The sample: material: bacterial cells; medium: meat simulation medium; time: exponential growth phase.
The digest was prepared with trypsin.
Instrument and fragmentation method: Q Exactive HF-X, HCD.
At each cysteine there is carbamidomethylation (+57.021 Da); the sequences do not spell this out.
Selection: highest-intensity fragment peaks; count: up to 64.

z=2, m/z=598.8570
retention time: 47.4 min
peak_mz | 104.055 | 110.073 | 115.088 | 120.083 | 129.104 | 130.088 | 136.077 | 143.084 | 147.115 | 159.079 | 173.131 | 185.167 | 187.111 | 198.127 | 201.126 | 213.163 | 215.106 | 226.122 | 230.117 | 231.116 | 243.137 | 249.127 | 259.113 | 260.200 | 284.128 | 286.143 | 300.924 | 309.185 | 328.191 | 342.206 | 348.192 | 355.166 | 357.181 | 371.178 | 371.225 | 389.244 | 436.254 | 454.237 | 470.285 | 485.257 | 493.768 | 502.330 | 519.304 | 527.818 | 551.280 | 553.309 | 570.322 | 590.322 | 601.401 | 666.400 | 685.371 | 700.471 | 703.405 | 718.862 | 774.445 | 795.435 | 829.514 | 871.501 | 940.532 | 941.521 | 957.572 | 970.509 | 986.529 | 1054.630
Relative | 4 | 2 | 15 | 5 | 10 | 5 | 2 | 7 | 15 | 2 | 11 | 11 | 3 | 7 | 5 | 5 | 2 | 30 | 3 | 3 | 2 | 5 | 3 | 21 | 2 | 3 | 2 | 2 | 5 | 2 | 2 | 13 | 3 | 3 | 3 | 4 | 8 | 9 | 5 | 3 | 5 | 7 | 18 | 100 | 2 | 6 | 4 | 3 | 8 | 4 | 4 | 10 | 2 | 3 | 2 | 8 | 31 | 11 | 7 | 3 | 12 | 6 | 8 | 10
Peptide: AAPQEVVLEIK
Chance of being right: 99%
Also possible: none
Theoretical neutral mass: 1195.6812 Da
Precursor mass error: +15.2 ppm
Matched intensity: 71%
Cleavages seen: 9 of 10
Assignments:
a2	115.088
y1-H2O	129.104
y1-NH3	130.088
b2	143.084
y1	147.115
internal VL-CO	185.167
internal PQ-CO	198.127
internal VL	213.163
internal PQ	226.122
internal LE	243.137
y2	260.200
internal EVV	328.191
internal VLE	342.206
internal PQE	355.166
internal QEV	357.181
y3	389.244
internal PQEV	454.237
y8-H2O 2+	470.285
y4	502.330
y9-NH3 2+	519.304
y9 2+	527.818
internal PQEVV	553.309
y5	601.401
y6	700.471
y7	829.514
y8	957.572
y9	1054.630